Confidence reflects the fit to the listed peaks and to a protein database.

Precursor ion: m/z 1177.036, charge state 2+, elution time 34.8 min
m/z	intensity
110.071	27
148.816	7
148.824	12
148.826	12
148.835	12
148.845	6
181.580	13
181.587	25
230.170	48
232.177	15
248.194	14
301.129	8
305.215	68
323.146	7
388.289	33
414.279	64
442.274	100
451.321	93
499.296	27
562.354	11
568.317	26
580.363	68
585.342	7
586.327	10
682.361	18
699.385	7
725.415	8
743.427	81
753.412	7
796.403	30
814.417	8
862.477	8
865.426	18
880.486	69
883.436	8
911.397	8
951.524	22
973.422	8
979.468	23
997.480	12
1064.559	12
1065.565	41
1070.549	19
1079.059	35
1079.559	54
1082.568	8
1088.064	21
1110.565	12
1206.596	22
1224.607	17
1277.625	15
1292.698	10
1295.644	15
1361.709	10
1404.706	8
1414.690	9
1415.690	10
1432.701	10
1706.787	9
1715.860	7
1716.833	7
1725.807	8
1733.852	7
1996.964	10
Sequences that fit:
- [TMTpro]-HGS[Phospho]NNS[Phospho]NINAHYEK[TMTpro]	very strong
Formula: C81[13C]14H149N25[15N]4O36P2
Calculated mass: 2352.0546 Da
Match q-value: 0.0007
Protein: Bromodomain protein 2, putative (PF3D7_1212900, Q8I5S4)
Protein's organism: Plasmodium falciparum
Precursor neutral mass: 2352.057 Da
Residues the ladder does not order: S3-S6, N7-I8
Peak identities:
110.071	27	Imm-H
148.816	7	none
148.824	12	none
148.826	12	none
148.835	12	none
148.845	6	none
181.580	13	none
181.587	25	none
230.170	48	none
232.177	15	none
248.194	14	none
301.129	8	internal-HY
305.215	68	whole tag
323.146	7	internal-NAH
388.289	33	none
414.279	64	a1
442.274	100	b1
451.321	93	y1
499.296	27	b2
562.354	11	y2-H2O
568.317	26	b3-H3PO4
580.363	68	y2
585.342	7	none
586.327	10	none
682.361	18	b4-H3PO4
699.385	7	none
725.415	8	y3-H2O
743.427	81	y3
753.412	7	none
796.403	30	b5-H3PO4
814.417	8	none
862.477	8	y4-H2O
865.426	18	none
880.486	69	y4
883.436	8	none
911.397	8	none
951.524	22	y5
973.422	8	none
979.468	23	none
997.480	12	none
1064.559	12	none
1065.565	41	y6
1070.549	19	none
1079.059	35	none
1079.559	54	none
1082.568	8	none
1088.064	21	none
1110.565	12	none
1206.596	22	none
1224.607	17	none
1277.625	15	none
1292.698	10	y8
1295.644	15	none
1361.709	10	y9-H3PO4
1404.706	8	none
1414.690	9	none
1415.690	10	none
1432.701	10	none
1706.787	9	none
1715.860	7	none
1716.833	7	none
1725.807	8	none
1733.852	7	none
1996.964	10	none

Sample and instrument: Sample organism: Plasmodium falciparum 3D7. Digested with trypsin. Instrument: Orbitrap Eclipse, HCD.